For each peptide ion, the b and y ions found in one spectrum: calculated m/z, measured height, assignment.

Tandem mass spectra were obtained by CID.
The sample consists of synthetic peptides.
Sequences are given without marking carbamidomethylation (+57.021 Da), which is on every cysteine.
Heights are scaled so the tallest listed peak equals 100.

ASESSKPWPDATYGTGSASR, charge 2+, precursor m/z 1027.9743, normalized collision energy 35
-----
462.183  3 "b5"
477.242  1 "y5"
590.278  6 "b6"
591.773  2 "y12^2"
635.311  6 "y7"
687.331  2 "b7"
733.339  2 "y14^2"
739.333  3 "b14^2"
797.386  6 "y15^2"
798.374  8 "y8"
840.902  4 "y16^2"
873.410  11 "b8"
884.418  12 "y17^2"
897.402  1 "b18^2"
899.422  6 "y9"
940.919  1 "b19^2"
948.940  2 "y18^2"
970.459  33 "y10"
992.456  4 "y19^2"
1085.490  17 "b10"
1156.527  2 "b11"
1182.539  43 "y12"
1257.575  2 "b12"
1368.618  4 "y13"
1420.638  2 "b13"
1465.671  100 "y14"
-----

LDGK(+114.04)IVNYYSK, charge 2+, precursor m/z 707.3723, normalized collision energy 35
-----
229.118  2 "b2"
234.145  7 "y2"
286.140  4 "b3"
397.208  19 "y3"
427.740  2 "b7^2"
443.737  2 "y7^2"
528.278  34 "b4"
560.271  37 "y4"
564.806  12 "y8^2"
590.803  2 "b9^2"
593.317  100 "y9^2"
634.320  8 "b10^2"
641.362  50 "b5"
650.830  83 "y10^2"
674.314  67 "y5"
740.430  25 "b6"
773.383  66 "y6"
854.473  8 "b7"
886.467  68 "y7"
1017.536  11 "b8"
1128.605  2 "y8"
1180.600  9 "b9"
1185.626  4 "y9"
1267.632  6 "b10"
1300.653  2 "y10"
-----

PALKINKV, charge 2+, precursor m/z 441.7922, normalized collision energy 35
-----
169.097  17 "b2"
246.181  4 "y2"
282.181  9 "b3"
357.747  5 "y6^2"
360.224  6 "y3"
383.253  100 "b7^2"
393.266  33 "y7^2"
410.276  10 "b4"
473.308  9 "y4"
523.360  4 "b5"
601.403  11 "y5"
637.403  7 "b6"
714.487  25 "y6"
765.498  4 "b7"
785.524  8 "y7"
-----

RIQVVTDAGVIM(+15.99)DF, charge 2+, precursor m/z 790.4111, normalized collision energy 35
-----
270.192  1 "b2"
281.113  2 "y2"
398.251  3 "b3"
428.149  27 "y3"
470.764  1 "b9^2"
497.319  11 "b4"
520.298  7 "b10^2"
541.233  44 "y4"
576.840  11 "b11^2"
596.388  39 "b5"
640.301  5 "y5"
650.358  25 "b12^2"
697.436  38 "b6"
707.872  17 "b13^2"
768.360  15 "y7"
812.462  16 "b7"
883.387  41 "y8"
940.521  11 "b9"
984.434  27 "y9"
1039.589  100 "b10"
1083.503  10 "y10"
1152.674  61 "b11"
1182.571  4 "y11"
1299.709  4 "b12"
1310.630  2 "y12"
-----